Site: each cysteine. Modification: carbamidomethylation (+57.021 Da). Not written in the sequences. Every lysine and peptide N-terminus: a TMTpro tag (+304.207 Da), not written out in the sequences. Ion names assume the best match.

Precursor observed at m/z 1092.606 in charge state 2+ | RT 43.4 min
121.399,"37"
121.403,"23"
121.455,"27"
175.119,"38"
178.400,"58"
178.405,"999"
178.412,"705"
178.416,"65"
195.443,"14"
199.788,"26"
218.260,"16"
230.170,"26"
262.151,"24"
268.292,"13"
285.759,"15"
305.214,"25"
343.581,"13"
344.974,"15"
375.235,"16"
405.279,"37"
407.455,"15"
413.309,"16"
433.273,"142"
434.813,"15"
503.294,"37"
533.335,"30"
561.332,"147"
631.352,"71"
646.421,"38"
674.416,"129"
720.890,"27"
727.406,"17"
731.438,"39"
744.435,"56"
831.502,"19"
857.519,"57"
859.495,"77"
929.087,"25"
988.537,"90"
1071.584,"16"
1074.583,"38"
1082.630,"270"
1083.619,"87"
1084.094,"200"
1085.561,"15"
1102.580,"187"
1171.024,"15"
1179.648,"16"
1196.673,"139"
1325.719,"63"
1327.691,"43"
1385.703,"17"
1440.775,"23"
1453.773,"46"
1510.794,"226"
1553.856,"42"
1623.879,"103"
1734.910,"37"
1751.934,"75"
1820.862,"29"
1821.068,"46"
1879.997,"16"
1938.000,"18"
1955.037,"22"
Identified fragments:
y1	175.119
y2	262.151
y3	375.235
y4	503.294
y5	631.352
y6	744.435
y7	857.519
y9	1082.630
y10	1196.673
y11	1325.719
y12	1453.773
y13	1510.794
y14	1623.879
y15	1751.934
b1	433.273
b2	561.332
b3	674.416
b4	731.438
b5	859.495
b6	988.537
b7	1102.580
b9	1327.691
b10	1440.775
b11	1553.856
y10-NH3	1179.648
y15-NH3	1734.910
b7-NH3	1085.561
a1	405.279
a2	533.335
a3	646.421
a5	831.502
a7	1074.583
precursor-NH3 2+	1084.094
whole tag	305.214
Assignment: QQLGQENPQLLQQISR
Confidence: near certain, 99%
Modified residues: only the fixed ones; Elemental formula: C87[13C]7H159N27[15N]2O30; Calculated mass: 2183.1983 Da; Cleavages seen: 14 of 15; Protein match: UV excision repair protein RAD23 homolog A (RAD23A, P54725); Protein positions: 260-275; Specificity: one end was not made by the enzyme; Residues whose order the peaks leave open: P8-Q9

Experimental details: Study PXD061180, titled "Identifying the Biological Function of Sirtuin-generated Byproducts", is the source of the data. This sample is of Homo sapiens origin. The sample: strain: HCT116; material: cell lysate; extract: soluble fraction after 48-58 °C heat gradient; multiplexed treatments: water control, O-acetyl-ADP-ribose, ADP-ribose, nicotinamide, NAD, AMP (1 mM each). Proteolytic enzyme: trypsin. The mass spectrometer used was Orbitrap Fusion Lumos, with HCD as the fragmentation method.